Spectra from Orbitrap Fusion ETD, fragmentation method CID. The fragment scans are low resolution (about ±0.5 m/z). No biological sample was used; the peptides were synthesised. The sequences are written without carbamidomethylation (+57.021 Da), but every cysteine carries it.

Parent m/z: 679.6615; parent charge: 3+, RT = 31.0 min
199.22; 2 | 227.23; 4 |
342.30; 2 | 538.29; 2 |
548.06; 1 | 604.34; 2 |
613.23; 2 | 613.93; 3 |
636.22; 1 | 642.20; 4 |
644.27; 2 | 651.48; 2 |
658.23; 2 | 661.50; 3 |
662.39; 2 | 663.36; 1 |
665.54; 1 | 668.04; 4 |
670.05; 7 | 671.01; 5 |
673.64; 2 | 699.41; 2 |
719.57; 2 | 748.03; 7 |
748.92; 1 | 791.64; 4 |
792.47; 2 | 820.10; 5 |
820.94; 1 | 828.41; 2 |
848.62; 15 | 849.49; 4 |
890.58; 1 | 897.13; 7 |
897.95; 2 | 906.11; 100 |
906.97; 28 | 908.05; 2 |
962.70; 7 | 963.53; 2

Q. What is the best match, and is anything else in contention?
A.
- ILDGGSGVIMEHPGEESPGR (high, 99%)

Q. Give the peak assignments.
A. 199.22 = a(2) | 227.23 = b(2) | 613.23 = y(11) 2+ | 642.20 = y(19) 3+ | 670.05 = y(12) 2+ | 748.03 = y(14) 2+ | 791.64 = y(15) 2+ | 820.10 = y(16) 2+ | 848.62 = y(17) 2+ | 897.13 = y(18)-H2O 2+ | 906.11 = y(18) 2+ | 962.70 = y(19) 2+

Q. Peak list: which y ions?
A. y11, y12, y14, y15, y16, y17, y18 and y19.

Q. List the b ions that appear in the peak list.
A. b2.